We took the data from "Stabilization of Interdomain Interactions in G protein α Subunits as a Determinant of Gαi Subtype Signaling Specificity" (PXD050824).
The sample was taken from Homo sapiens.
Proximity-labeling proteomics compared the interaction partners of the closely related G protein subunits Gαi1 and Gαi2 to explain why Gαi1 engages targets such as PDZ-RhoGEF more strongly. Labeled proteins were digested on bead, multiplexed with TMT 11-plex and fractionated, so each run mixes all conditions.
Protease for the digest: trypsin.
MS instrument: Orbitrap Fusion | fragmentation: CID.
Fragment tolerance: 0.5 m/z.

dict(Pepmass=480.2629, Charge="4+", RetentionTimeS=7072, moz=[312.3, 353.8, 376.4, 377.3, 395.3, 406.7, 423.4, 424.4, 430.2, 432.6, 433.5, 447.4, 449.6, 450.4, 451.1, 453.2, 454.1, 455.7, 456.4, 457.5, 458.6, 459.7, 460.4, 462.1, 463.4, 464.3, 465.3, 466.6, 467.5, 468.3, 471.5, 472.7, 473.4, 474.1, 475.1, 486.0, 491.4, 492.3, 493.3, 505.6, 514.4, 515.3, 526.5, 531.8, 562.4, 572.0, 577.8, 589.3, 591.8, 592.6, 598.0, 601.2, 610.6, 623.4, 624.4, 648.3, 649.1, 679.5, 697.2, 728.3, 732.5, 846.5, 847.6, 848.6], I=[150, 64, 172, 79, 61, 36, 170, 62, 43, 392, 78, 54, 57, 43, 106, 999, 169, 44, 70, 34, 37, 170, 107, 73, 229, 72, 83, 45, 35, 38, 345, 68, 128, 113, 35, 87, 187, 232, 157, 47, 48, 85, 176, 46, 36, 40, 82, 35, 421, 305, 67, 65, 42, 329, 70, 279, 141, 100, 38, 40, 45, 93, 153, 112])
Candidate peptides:
1) [TMT6plex]-SQHDILQMIC[Carbamidomethyl]SK[TMT6plex] - near certain
Molecular formula: C76[13C]8H142N20[15N]2O24S2
Calculated monoisotopic mass: 1917.0218 Da
Precursor error: +0.4 ppm
Intensity explained: 27%
Species: Homo sapiens
Fragment assignments: b8^2 at 591.8 | y3 at 623.4 | b9^2 at 648.3 | y10^3 at 492.3 | y2 at 463.4 | b7^2 at 526.5 | y1 at 376.4 | y3^2 at 312.3 | y2+i at 464.3 | y3+i at 624.4